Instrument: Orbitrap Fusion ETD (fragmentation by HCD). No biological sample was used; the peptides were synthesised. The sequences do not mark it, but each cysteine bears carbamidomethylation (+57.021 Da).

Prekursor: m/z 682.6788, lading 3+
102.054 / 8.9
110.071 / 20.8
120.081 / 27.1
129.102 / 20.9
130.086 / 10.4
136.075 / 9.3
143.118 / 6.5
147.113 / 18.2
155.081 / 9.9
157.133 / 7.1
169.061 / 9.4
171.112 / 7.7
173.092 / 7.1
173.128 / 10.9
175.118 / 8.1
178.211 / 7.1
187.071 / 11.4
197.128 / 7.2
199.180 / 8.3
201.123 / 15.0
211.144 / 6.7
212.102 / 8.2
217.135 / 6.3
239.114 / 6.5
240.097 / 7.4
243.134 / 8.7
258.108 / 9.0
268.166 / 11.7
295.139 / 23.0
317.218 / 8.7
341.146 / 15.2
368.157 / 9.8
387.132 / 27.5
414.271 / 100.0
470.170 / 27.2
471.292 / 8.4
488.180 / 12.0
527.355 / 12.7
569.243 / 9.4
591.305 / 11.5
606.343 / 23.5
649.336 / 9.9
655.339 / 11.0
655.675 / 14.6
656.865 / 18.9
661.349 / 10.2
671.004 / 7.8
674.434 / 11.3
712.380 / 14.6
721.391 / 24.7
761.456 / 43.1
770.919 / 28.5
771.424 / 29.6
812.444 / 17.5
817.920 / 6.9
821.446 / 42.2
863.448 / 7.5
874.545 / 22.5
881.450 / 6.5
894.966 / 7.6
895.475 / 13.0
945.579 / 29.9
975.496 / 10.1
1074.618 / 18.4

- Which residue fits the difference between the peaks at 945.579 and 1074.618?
  Measured gap 129.039 versus residue mass 129.043: a match to glutamate (E).

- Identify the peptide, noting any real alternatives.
  EGAM[+15.9949]TVETHEALSFLPGLK
Conf.: 99%
Lower-ranked matches: none

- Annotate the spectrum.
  [(414.27, "y4"), (761.46, "y7"), (821.45, "y15²⁺"), (945.58, "y9"), (771.42, "y14²⁺ iso1"), (770.92, "y14²⁺"), (387.13, "b4-H2O"), (120.08, "Imm-F"), (721.39, "y13²⁺"), (606.34, "y11²⁺"), (874.55, "y8"), (129.10, "y1-H2O"), (110.07, "Imm-H"), (656.87, "y12²⁺"), (1074.62, "y10"), (147.11, "y1"), (812.44, "y15-H2O²⁺"), (341.15, "b4-CH4SO"), (201.12, "int(TV)"), (712.38, "y13-H2O²⁺"), (895.48, "y16²⁺ iso1"), (527.36, "y5"), (488.18, "b5-H2O"), (268.17, "int(LPG)"), (187.07, "b2"), (173.13, "int(TV-CO)"), (130.09, "y1-NH3"), (661.35, "prec-CH4SO³⁺"), (155.08, "int(PG)"), (368.16, "int(ETH)"), (169.06, "b2-H2O"), (258.11, "b3"), (102.05, "a1"), (317.22, "y3"), (171.11, "int(GL)"), (894.97, "y16²⁺"), (240.10, "b3-H2O"), (211.14, "int(LP)"), (239.11, "int(TH)"), (143.12, "int(GL-CO)")]

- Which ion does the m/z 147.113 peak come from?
  The ion observed at m/z 147.113 is y1. It represents the last residue (K), charge 1+.

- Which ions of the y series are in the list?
  y1, y3, y4, y5, y7, y8, y9, y10, y11, y12, y13, y14, y15 and y16.